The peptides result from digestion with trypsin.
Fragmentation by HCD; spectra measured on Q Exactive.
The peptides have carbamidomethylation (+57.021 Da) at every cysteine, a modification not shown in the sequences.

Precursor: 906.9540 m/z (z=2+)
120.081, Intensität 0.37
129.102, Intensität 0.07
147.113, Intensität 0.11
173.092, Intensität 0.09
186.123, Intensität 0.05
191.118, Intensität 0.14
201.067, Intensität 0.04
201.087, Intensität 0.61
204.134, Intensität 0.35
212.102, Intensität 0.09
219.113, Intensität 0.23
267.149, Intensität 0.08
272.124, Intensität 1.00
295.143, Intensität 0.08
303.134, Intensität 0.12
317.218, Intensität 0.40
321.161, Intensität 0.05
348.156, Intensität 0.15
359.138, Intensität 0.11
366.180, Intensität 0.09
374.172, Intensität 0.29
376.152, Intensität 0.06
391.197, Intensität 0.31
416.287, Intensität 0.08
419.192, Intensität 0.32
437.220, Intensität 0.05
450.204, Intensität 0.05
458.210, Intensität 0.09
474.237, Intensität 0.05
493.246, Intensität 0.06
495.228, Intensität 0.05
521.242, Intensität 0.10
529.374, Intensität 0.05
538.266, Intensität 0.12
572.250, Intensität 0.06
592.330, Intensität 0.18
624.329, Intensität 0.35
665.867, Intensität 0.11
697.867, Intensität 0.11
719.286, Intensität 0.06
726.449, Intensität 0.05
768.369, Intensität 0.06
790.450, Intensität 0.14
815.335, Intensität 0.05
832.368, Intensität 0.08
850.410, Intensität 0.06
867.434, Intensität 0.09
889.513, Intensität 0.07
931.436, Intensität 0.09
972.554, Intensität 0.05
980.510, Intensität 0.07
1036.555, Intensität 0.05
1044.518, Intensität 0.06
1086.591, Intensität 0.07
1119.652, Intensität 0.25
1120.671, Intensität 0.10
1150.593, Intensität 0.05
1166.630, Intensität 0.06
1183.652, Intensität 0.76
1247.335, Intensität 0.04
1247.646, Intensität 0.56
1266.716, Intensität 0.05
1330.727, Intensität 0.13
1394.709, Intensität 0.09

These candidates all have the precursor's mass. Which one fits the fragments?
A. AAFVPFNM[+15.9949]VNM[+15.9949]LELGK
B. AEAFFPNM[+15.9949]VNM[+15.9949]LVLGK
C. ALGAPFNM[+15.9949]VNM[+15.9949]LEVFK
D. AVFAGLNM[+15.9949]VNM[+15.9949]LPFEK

Chosen: B (AEAFFPNM[+15.9949]VNM[+15.9949]LVLGK).

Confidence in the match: 0.99
Explained peaks: y1 = 147.113, y2 = 204.134, y3 = 317.218, y4 = 416.287, y5 = 529.374, y7 = 790.450, y8 = 889.513, y9 = 1036.555, y10 = 1150.593, y11 = 1247.646, y11++ = 624.329, y12 = 1394.709, y12++ = 697.867, b2 = 201.087, b3 = 272.124, b4 = 419.192, y1-H2O = 129.102, y2-H2O = 186.123, y7-CH4SO = 726.449, y9-CH4SO = 972.554, y11-CH4SO = 1183.652, y11-CH4SO++ = 592.330, y12-CH4SO = 1330.727, y12-CH4SO++ = 665.867, a2 = 173.092, a4 = 391.197, int. AF-CO = 191.118, int. PN = 212.102, int. AF = 219.113, int. FF-CO = 267.149, int. FF = 295.143, int. EAF = 348.156, int. PNM[+15.9949] = 359.138, int. AFF = 366.180, int. PNM[+15.9949]V = 458.210, int. VNM[+15.9949]L = 474.237, int. EAFF = 495.228, int. PNM[+15.9949]VN = 572.250, int. PNM[+15.9949]VNM[+15.9949] = 719.286, imm(F) = 120.081